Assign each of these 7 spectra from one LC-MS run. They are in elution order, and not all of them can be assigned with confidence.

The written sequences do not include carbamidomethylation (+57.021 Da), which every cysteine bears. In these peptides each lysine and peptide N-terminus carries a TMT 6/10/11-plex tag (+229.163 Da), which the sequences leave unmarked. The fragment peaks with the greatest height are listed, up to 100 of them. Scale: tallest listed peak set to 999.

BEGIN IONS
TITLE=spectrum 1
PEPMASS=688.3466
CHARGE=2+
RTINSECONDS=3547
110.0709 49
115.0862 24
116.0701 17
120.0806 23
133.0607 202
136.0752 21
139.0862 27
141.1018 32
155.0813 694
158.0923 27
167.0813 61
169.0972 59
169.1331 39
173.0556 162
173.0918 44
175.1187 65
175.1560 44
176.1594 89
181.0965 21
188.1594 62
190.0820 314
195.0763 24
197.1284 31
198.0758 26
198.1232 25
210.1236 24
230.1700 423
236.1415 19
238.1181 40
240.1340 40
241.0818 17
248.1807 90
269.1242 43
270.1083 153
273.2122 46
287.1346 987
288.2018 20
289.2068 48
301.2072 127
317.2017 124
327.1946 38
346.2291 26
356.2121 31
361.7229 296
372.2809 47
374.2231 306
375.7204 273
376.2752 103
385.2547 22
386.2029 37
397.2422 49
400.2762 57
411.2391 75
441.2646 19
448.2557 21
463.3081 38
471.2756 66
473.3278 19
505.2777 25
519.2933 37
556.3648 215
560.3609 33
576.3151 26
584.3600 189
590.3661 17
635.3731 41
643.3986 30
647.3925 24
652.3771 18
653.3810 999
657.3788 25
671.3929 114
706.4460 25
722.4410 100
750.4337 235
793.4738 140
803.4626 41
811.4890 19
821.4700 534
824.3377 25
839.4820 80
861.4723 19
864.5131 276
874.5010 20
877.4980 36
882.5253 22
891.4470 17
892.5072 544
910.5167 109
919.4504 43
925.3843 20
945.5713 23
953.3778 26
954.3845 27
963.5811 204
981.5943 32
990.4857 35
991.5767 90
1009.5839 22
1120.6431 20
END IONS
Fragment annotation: 133.0607 y1, 190.0820 y2, 287.1346 y3, 386.2029 y4, 317.2017 b1, 374.2231 b2, 471.2756 b3, 584.3600 b4, 919.4504 b7, 990.4857 b8, 173.0556 y2-17, 269.1242 y3-18, 270.1083 y3-17, 356.2121 b2-18, 653.3810 b5-98, 750.4337 b6-98, 821.4700 b7-98, 892.5072 b8-98, 991.5767 b9-98, 289.2068 a1, 346.2291 a2, 556.3648 a4, 891.4470 a7, 141.1018 int. PA-28, 155.0813 int. GP, 169.0972 int. PA, 169.1331 int. VP-28, 197.1284 int. VP, 240.1340 int. PAA, 230.1700 tag ion
Putative peptide: SGPLS[Phospho]PAAVPGN - 99%

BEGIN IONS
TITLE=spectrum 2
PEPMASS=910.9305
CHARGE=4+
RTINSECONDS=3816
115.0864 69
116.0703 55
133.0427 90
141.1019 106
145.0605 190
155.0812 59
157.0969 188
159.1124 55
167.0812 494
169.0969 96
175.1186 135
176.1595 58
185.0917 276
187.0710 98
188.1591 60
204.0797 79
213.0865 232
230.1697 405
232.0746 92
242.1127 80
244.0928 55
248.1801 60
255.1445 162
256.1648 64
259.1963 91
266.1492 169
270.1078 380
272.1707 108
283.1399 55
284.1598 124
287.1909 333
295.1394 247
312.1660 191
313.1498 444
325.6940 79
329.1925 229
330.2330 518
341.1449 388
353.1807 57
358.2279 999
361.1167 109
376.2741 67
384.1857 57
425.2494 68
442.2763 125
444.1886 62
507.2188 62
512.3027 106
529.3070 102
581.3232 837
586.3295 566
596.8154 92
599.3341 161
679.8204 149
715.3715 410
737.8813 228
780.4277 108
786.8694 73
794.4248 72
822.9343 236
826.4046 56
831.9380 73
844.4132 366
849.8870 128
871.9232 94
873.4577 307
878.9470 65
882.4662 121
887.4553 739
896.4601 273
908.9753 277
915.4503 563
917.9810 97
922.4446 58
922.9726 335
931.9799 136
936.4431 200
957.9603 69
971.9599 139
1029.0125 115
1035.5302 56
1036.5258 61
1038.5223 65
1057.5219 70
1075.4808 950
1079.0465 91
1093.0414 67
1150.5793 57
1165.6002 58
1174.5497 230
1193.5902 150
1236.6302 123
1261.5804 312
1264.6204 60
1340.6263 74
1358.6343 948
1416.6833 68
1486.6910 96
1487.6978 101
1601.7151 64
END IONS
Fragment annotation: 175.1186 y1, 272.1707 y2, 329.1925 y3, 442.2763 y4, 529.3070 y5, 586.3295 y6, 715.3715 y7, 844.4132 y8, 915.4503 y9, 1075.4808 y10, 1174.5497 y11, 1261.5804 y12, 1358.6343 y13, 679.8204 y13^2+, 1486.6910 y15, 1601.7151 y16, 849.8870 y17^2+, 287.1909 b1, 358.2279 b2, 512.3027 b4, 599.3341 b5, 786.8694 b14^2+, 871.9232 b16^2+, 936.4431 b17^2+, 971.9599 b18^2+, 255.1445 y2-17, 312.1660 y3-17, 425.2494 y4-17, 826.4046 y8-18, 1340.6263 y13-18, 581.3232 b5-18, 1036.5258 b9-98, 596.8154 b10-98^2+, 737.8813 b14-98^2+, 794.4248 b15-98^2+, 822.9343 b16-98^2+, 887.4553 b17-98^2+, 922.9726 b18-98^2+, 1029.0125 b20-98^2+, 1057.5219 b21-98^2+, 1093.0414 b22-98^2+, 259.1963 a1, 330.2330 a2, 141.1019 int. AP-28, 145.0605 int. GS, 155.0812 int. PG, 157.0969 int. SP-28, 167.0812 int. SP-18, 169.0969 int. AP, 185.0917 int. SP, 187.0710 int. GE, 204.0797 int. CA-28, 213.0865 int. PN[Deamidated], 232.0746 int. CA, 242.1127 int. PGS, 244.0928 int. N[Deamidated]GA, 266.1492 int. PSV-18, 270.1078 int. PN[Deamidated]G, 283.1399 int. PAGG, 284.1598 int. PSV, 313.1498 int. APGS, 341.1449 int. APN[Deamidated]G, 361.1167 int. CAE, 444.1886 int. PSVC, 133.0427 immonium C(cam), 230.1697 tag ion, 1487.6978 y15 M+1
Putative peptide: GAPGSPT[Phospho]QERPAGGLGEAPN[Deamidated]GAPSVCAEEGSLGPR - 90%

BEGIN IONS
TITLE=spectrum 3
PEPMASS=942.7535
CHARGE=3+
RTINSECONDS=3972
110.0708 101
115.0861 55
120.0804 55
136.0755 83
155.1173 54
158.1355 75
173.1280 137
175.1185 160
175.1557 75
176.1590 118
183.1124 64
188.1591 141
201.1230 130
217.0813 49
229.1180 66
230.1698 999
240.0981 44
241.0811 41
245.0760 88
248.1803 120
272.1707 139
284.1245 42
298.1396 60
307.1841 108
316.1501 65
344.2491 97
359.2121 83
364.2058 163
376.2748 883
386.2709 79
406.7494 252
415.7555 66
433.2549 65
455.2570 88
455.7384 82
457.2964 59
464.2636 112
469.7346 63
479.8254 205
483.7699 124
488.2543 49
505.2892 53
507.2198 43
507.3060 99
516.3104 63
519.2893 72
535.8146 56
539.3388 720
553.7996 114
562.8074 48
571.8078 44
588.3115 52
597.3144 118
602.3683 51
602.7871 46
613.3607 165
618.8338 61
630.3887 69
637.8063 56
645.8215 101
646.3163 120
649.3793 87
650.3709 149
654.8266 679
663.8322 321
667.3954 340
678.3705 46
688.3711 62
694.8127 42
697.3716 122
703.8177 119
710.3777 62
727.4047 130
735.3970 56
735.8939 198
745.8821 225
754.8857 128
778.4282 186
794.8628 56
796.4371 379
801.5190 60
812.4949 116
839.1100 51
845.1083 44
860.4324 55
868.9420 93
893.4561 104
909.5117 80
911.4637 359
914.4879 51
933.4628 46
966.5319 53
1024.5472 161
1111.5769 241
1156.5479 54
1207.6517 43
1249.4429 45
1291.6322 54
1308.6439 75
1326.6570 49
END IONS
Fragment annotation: 376.2748 y1, 539.3388 y2, 667.3954 y3, 796.4371 y4, 911.4637 y5, 1024.5472 y6, 1111.5769 y7, 386.2709 b1, 469.7346 b6^2+, 650.3709 y3-17, 778.4282 y4-18, 893.4561 y5-18, 613.3607 b4-98, 307.1841 b4-98^2+, 727.4047 b5-98, 364.2058 b5-98^2+, 464.2636 b7-98^2+, 298.1396 int. DIS-18, 316.1501 int. DIS, 136.0755 immonium Y, 230.1698 tag ion
Putative peptide: RTGS[Phospho]NISGAS[Phospho]S[Phospho]DISLDEQYK - 50%; RT[Phospho]GSNISGAS[Phospho]S[Phospho]DISLDEQYK - 15%; RTGS[Phospho]NISGASS[Phospho]DIS[Phospho]LDEQYK - 10%; RTGS[Phospho]NIS[Phospho]GASS[Phospho]DISLDEQYK - 5%

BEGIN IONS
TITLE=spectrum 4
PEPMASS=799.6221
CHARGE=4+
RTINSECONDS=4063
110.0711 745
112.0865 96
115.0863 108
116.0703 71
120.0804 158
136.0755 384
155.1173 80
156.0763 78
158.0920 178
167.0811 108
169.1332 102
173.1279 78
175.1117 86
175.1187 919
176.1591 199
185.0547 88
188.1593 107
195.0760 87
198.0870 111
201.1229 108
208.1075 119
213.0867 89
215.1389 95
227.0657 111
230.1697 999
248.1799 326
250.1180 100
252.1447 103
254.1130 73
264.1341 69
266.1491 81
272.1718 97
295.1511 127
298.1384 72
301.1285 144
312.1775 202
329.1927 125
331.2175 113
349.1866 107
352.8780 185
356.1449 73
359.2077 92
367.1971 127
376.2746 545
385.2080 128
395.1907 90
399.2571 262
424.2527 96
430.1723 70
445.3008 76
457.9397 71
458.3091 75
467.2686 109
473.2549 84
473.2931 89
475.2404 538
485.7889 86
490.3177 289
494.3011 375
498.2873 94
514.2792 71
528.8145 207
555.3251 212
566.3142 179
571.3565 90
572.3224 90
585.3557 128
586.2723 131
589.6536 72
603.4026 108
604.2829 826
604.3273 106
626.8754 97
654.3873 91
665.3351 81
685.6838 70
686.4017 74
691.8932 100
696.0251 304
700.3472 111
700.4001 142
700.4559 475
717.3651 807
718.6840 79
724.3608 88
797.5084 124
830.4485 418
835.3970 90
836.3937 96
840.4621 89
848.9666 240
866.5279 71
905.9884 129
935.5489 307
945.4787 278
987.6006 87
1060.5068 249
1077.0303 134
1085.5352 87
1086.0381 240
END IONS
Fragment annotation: 175.1187 y1, 312.1775 y2, 475.2404 y3, 604.2829 y4, 717.3651 y5, 830.4485 y6, 945.4787 y7, 1060.5068 y8, 359.2077 b1, 987.6006 b4, 494.3011 b4^2+, 158.0920 y1-17, 295.1511 y2-17, 586.2723 y4-18, 700.3472 y5-17, 498.2873 b2-17, 485.7889 b4-17^2+, 528.8145 b5-98^2+, 585.3557 b6-98^2+, 331.2175 a1, 173.1279 int. IS-28, 201.1229 int. IS, 301.1285 int. YH, 430.1723 int. EYH, 473.2931 int. KN[Deamidated], 110.0711 immonium H, 112.0865 immonium R-17, 136.0755 immonium Y, 230.1697 tag ion
Putative peptide: ERKN[Deamidated]S[Phospho]IT[Phospho]EISDNEDDLLEYHR - 90%

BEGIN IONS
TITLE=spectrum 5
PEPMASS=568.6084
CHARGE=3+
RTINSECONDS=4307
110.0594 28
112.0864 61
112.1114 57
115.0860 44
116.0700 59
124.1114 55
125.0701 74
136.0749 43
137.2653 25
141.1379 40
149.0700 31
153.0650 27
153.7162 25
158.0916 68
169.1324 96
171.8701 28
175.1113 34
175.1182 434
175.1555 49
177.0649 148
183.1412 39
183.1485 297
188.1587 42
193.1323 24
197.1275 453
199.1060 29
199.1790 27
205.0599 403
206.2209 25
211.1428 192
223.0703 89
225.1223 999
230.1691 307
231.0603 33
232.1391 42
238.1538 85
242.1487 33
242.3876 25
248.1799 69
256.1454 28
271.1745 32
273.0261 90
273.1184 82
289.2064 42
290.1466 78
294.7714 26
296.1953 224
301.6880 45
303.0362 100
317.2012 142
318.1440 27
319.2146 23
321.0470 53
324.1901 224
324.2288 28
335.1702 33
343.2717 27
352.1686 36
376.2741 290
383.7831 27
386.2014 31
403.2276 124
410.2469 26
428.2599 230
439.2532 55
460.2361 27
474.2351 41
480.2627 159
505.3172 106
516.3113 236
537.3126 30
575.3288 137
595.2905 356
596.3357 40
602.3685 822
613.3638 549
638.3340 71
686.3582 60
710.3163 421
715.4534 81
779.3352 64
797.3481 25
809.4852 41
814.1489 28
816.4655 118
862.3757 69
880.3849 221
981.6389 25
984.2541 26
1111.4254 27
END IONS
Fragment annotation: 175.1182 y1, 290.1466 y2, 403.2276 y3, 516.3113 y4, 613.3638 y5, 317.2012 b1, 480.2627 b2, 595.2905 b3, 710.3163 b4, 797.3481 b5, 158.0916 y1-17, 273.1184 y2-17, 386.2014 y3-17, 596.3357 y5-17, 809.4852 y7-98, 779.3352 b5-18, 880.3849 b6-98, 289.2064 a1, 324.2288 int. LPL, 439.2532 int. PLID, 112.0864 immonium R-17, 136.0749 immonium Y, 230.1691 tag ion
Putative peptide: SYDDST[Phospho]LPLIDR - 95%

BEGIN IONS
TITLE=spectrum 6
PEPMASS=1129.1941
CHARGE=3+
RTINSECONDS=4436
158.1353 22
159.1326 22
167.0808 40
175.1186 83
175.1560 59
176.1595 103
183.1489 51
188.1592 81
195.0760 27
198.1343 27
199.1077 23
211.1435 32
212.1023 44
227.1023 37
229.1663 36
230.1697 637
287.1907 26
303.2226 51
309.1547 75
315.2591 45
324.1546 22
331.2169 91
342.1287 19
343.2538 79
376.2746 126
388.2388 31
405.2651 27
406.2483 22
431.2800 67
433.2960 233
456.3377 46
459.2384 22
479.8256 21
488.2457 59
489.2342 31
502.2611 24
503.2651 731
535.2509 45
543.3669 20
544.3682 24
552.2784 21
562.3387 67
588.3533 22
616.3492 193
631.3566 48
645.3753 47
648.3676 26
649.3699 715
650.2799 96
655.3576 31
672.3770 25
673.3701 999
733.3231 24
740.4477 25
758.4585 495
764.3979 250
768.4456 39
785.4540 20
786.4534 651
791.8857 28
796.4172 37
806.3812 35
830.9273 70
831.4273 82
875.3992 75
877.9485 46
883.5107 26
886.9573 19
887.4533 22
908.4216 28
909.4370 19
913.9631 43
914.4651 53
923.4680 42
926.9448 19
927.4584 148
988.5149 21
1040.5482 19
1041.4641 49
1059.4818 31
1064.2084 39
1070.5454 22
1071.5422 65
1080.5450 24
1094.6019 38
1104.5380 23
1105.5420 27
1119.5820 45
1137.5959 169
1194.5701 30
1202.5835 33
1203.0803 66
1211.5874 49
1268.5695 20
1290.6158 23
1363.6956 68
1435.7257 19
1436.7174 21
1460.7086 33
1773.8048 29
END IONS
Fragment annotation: 376.2746 y1, 433.2960 y2, 562.3387 y3, 331.2169 b1, 388.2388 b2, 503.2651 b3, 616.3492 b4, 673.3701 b5, 786.4534 b6, 883.5107 b7, 1094.6019 b9, 1435.7257 b12, 796.4172 b13^2+, 631.3566 y4-98, 1119.5820 y8-98, 655.3576 b5-18, 768.4456 b6-18, 830.9273 b14-98^2+, 303.2226 a1, 588.3533 a4, 645.3753 a5, 758.4585 a6, 183.1489 int. IP-28, 199.1077 int. PE-28, 211.1435 int. IP, 212.1023 int. PN, 227.1023 int. PE, 309.1547 int. PPN, 324.1546 int. PEP, 342.1287 int. PED, 489.2342 int. PIYN[Deamidated], 535.2509 int. PPNPE, 650.2799 int. PPNPED, 230.1697 tag ion, 831.4273 b14-98^2+ M+1, 1436.7174 b12 M+1
Putative peptide: TGDLGIPPNPEDRS[Phospho]PSPEPIYN[Deamidated]S[Phospho]EGK - 55%; TGDLGIPPNPEDRS[Phospho]PS[Phospho]PEPIYNSEGK picked at isotope +1 - 35%

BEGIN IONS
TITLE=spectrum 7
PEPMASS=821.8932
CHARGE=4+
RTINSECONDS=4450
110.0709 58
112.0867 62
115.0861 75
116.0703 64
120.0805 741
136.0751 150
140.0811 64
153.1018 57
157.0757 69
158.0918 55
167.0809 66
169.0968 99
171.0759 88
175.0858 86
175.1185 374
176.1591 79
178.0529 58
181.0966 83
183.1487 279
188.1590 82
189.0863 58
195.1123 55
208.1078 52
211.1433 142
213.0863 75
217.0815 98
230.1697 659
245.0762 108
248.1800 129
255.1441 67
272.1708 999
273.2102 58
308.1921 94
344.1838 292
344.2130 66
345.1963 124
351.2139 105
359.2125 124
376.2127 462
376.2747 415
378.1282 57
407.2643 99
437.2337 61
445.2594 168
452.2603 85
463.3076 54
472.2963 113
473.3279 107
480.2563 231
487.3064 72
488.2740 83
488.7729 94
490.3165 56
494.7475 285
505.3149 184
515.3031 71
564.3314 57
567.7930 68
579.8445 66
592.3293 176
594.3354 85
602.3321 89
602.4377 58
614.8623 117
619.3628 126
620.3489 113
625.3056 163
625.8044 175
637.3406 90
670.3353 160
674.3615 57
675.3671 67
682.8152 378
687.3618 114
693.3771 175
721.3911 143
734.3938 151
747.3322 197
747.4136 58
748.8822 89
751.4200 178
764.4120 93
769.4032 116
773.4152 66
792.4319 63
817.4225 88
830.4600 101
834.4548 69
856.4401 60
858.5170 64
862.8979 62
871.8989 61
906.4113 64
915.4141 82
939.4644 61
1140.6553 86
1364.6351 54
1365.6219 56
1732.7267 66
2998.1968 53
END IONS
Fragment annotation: 175.1185 y1, 272.1708 y2, 751.4200 y6, 376.2127 y6^2+, 687.3618 b4, 344.1838 b4^2+, 437.2337 b6^2+, 567.7930 b8^2+, 625.3056 b9^2+, 1364.6351 b10, 682.8152 b10^2+, 747.3322 b11^2+, 158.0918 y1-17, 255.1441 y2-17, 637.3406 y5-17, 734.3938 y6-17, 834.4548 y7-98, 915.4141 y7-17, 614.8623 y11-98^2+, 773.4152 y14-98^2+, 670.3353 b4-17, 769.4032 b5-17, 856.4401 b6-17, 351.2139 int. PPR, 378.1282 int. FDD, 480.2563 int. PPRE, 112.0867 immonium R-17, 120.0805 immonium F, 230.1697 tag ion, 625.8044 b9^2+ M+1
Putative peptide: GREDVSNFDDEFTSEAPILT[Phospho]PPREPR picked at isotope +1 - 90%

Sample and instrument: Sample from Homo sapiens. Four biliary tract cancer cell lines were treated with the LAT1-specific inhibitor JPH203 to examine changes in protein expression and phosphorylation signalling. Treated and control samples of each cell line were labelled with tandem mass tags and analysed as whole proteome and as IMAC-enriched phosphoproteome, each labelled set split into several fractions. The sample: strain: KKU-213; material: biliary tract cancer cells; extract: IMAC phosphopeptide enrichment. Enzyme: trypsin. The peptides were measured on Q Exactive.